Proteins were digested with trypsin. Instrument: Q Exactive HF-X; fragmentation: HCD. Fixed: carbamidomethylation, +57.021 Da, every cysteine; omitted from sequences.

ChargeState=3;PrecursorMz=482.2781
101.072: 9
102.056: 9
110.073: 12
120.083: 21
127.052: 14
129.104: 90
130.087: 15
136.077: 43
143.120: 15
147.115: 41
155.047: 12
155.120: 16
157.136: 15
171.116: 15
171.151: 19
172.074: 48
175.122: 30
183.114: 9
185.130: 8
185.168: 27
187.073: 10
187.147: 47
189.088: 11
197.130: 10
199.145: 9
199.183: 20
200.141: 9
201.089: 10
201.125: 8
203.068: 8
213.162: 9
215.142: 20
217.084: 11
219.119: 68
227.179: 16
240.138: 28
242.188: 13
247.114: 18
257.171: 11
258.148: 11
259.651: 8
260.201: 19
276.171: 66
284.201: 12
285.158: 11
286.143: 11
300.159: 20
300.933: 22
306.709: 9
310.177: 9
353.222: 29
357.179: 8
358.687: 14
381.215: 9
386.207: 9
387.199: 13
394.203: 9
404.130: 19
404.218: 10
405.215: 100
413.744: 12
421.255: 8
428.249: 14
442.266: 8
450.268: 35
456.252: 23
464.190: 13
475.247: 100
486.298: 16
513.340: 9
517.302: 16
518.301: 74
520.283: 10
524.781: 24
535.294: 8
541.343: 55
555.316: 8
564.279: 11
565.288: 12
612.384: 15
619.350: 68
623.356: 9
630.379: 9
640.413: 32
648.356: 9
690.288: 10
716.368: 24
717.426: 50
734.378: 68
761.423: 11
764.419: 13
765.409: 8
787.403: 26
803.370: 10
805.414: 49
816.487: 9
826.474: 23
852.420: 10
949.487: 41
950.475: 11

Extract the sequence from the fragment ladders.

Precursor (3+) at m/z 482.2781: neutral mass 1443.812 Da.

y series, read from the C-terminus, starting from water plus a proton (19.018):
y1 175.122: +156.104 = R
y2 276.171: +101.049 = T
y3 405.215: +129.044 = E
y4 518.301: +113.086 = L/I
y5 619.350: +101.049 = T
y6 734.378: +115.028 = D
y7 805.414: +71.036 = A
Beyond the last y ion, up to the whole peptide (MH+): 639.41 = residues not identified by this step

Starting from a proton (1.007), the b series reads from the N-terminus:
b2 242.188: +241.181 = a gap that fits K + L/I (order open)
b4 442.266: +200.078 = a gap that fits A + E (order open)
b5 541.343: +99.077 = V
b6 640.413: +99.070 = V
b ion 826.474: +186.061 = a gap that fits W, or A + D, or E + G (order open)

That gives [gap 241.181][gap 200.078]VVADTLETR; these steps do not settle the rest. Read L as L or I.

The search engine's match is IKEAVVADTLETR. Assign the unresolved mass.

Gap 241.181 -> IK (241.179)
Gap 200.078 -> EA (200.080)
Total: 1443.793 Da calculated, 1443.812 Da from the precursor.

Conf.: very strong, 99%
Peak identities: imm. E at 102.056, y(1)+ at 175.122, b(2)+ at 242.188, y(4)++ at 259.651, y(2)+ at 276.171, internal-VAD at 286.143, internal-EAV at 300.159, y(5)++ at 310.177, b(3)-H2O+ at 353.222, y(6)-H2O++ at 358.687, y(3)-H2O+ at 387.199, y(7)-H2O++ at 394.203, y(3)+ at 405.215, b(8)++ at 413.744, b(4)+ at 442.266, y(4)+ at 518.301, b(5)+ at 541.343, y(5)+ at 619.350, b(6)+ at 640.413, y(6)-H2O+ at 716.368, y(6)+ at 734.378, y(7)-H2O+ at 787.403, y(7)+ at 805.414, b(8)+ at 826.474